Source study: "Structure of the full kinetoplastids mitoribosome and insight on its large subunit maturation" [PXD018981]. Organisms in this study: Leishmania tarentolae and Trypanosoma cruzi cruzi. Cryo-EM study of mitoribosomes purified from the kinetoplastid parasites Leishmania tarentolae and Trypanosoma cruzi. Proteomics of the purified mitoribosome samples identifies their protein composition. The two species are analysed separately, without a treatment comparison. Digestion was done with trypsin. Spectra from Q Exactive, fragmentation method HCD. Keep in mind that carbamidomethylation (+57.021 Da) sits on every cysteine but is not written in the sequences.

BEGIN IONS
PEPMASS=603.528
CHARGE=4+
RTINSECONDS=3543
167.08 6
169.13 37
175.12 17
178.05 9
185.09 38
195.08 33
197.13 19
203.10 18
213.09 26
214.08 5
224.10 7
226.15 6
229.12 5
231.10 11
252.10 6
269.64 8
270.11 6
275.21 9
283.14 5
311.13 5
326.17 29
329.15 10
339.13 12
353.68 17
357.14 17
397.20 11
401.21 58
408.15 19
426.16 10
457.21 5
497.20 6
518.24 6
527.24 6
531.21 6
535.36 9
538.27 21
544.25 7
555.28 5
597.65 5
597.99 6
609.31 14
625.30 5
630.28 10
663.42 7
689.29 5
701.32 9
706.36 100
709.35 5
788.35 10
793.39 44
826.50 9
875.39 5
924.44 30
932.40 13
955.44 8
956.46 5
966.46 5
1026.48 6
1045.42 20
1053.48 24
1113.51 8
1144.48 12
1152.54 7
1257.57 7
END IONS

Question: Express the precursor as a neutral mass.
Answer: Neutral mass = 4 × (m/z − 1.00728) = 2410.083 Da.

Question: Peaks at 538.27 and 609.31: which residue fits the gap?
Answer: A gap of 71.04 fits alanine (A), residue mass 71.04.

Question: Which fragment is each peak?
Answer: 167.08: SP-H2O internal; 169.13: VP-CO internal; 175.12: y1; 185.09: SP internal; 197.13: VP internal; 203.10: a2; 213.09: b2-H2O; 229.12: VE internal; 231.10: b2; 269.64: y4(2+); 270.11: b3-H2O; 326.17: PVE internal; 353.68: y6(2+); 357.14: b4-H2O; 397.20: y7(2+); 401.21: y3; 457.21: PVEM internal; 518.24: y9-H2O(2+); 527.24: y9(2+); 538.27: y4; 544.25: PVEMS internal; 609.31: y5; 625.30: y11(2+); 630.28: b13(2+); 706.36: y6; 793.39: y7; 924.44: y8; 966.46: y18-H2O(2+); 1045.42: b11-H2O; 1053.48: y9; 1144.48: b12-H2O; 1152.54: y10

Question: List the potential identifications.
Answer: ETGSSASGDRDVPVEMSPAHPER
ID confidence: 99%
Alternatives: -

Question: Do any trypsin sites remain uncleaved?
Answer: 1, after R10.

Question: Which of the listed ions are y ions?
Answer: y1, y3, y4, y5, y6, y7, y8, y9, y10 and y11.

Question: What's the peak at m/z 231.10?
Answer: Peak at m/z 231.10, assigned b2: the first 2 residues (ET), charge 1+.